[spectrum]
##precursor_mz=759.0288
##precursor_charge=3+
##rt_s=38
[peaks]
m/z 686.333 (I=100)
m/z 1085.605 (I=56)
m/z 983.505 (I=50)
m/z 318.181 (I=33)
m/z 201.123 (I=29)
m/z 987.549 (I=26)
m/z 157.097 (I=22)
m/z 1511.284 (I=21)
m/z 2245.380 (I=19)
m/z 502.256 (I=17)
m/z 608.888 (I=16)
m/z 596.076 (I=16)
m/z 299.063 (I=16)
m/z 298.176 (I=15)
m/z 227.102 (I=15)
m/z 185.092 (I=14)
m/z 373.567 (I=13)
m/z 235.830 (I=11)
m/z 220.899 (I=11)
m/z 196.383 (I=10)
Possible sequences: {"TTSFFSNSVYASPSLPSPEEK": "60%"}
Measured neutral mass: 2274.065 Da
What each peak is: 502.26 is y4 | 686.33 is y6 | 983.51 is y9 | 185.09 is b2-18 | 298.18 is PSL internal

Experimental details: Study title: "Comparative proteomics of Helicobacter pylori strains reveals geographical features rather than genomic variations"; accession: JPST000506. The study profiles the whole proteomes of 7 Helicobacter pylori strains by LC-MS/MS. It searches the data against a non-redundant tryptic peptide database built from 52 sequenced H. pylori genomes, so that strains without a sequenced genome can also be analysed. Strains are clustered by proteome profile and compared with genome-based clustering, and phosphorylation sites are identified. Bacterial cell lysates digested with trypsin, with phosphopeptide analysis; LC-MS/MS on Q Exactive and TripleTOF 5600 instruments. Digest: trypsin.